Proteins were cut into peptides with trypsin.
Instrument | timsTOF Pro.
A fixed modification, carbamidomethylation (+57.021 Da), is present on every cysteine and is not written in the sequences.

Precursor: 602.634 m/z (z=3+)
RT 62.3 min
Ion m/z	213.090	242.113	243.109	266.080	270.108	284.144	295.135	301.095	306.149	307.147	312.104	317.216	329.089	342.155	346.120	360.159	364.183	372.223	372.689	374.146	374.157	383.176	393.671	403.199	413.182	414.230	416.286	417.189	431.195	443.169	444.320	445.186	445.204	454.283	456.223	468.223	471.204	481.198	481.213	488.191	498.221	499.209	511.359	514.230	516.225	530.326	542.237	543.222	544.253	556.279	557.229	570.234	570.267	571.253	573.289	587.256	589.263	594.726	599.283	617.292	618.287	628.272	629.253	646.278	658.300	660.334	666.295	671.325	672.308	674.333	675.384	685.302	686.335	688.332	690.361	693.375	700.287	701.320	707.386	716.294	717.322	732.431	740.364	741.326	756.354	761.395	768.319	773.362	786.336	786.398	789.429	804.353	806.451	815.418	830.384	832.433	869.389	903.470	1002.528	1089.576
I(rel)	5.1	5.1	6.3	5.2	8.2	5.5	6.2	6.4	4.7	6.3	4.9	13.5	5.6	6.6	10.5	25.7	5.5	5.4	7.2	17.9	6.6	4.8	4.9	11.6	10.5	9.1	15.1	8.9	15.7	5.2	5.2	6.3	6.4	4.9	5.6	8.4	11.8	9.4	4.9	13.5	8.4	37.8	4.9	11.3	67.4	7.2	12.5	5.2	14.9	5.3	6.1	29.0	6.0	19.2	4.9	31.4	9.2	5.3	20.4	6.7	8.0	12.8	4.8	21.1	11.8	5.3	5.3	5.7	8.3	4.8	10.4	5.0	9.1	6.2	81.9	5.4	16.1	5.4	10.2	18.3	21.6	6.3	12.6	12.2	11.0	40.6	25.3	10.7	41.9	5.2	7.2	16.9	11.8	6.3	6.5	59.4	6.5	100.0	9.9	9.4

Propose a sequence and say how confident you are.
NTAPDFASVAAACNVAVK
Confidence in the match: almost certain

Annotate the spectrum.
b3-17 270.108, y3 317.216, ACN internal 346.120, y7-17(2+) 372.689, CNV internal 374.146, y4 416.286, APDF internal 431.195, ACNV internal 445.186, b5-18 481.198, b5 499.209, y5 530.326, PDFASV internal 617.292, a6 618.287, b6-18 628.272, b6-17 629.253, b6 646.278, y6 690.361, b7-17 700.287, b7 717.322, y7 761.395, b8-18 786.336, b8 804.353, y8-17 815.418, y8 832.433, y9 903.470, y10 1002.528, y11 1089.576

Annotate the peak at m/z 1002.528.
What appears at m/z 1002.528 is y10, namely the last 10 residues (VAAACNVAVK), charge 1+.